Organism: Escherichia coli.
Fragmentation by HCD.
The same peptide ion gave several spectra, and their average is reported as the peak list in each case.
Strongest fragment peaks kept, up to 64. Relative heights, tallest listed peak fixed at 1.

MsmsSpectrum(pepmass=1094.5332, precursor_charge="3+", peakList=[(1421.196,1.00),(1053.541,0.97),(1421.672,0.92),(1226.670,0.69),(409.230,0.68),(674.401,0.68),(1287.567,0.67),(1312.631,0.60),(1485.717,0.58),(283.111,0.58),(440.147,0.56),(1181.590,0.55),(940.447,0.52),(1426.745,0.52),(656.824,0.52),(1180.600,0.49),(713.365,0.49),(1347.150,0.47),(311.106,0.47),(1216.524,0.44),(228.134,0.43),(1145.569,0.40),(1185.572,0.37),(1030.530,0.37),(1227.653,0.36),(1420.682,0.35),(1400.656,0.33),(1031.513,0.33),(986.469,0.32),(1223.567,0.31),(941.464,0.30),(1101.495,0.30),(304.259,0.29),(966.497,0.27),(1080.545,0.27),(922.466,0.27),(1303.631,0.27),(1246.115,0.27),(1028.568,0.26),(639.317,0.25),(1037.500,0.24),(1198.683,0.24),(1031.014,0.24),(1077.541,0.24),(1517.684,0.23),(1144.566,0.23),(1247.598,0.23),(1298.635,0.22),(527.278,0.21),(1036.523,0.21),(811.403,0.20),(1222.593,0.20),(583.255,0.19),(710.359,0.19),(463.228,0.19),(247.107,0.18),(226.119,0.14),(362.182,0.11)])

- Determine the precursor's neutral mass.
  Result 3280.578 Da; calc: (m/z − 1.00728) × 3.

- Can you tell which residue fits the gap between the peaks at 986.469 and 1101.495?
  The residue matching the gap of 115.026 is aspartate (D), residue mass 115.027.

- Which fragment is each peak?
  y3+ +PHR at 409.23, y5+ +ET at 639.32, y8+ +SLM[Oxidation] at 986.47, y9+ +D at 1101.50, y10+ +D at 1216.52, y11+ +A at 1287.57, y12+ +L at 1400.66, y24++ at 1420.68, b7+ at 710.36, b8+ +T at 811.40, b9+ +E at 940.45, b10+ +I at 1053.54, b10++ at 527.28, b12+ +MQ at 1312.63, b12++ at 656.82, b13++ +L at 713.37, b17++ at 941.46, b27++ at 1485.72, y9-CH4SO+ at 1037.50, y11-CH4SO+ at 1223.57, b9-H2O+ at 922.47, y24++ isotope at 1421.20

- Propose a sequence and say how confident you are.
  SLIAGHMTEIMQLLN[Deamidated]LDLADDSLM[Oxidation]ETPHR
Chance of being right: 0.99
Other contenders: -

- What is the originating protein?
  GTP cyclohydrolase 1 (folE, P0A6T5), residues 38 to 66.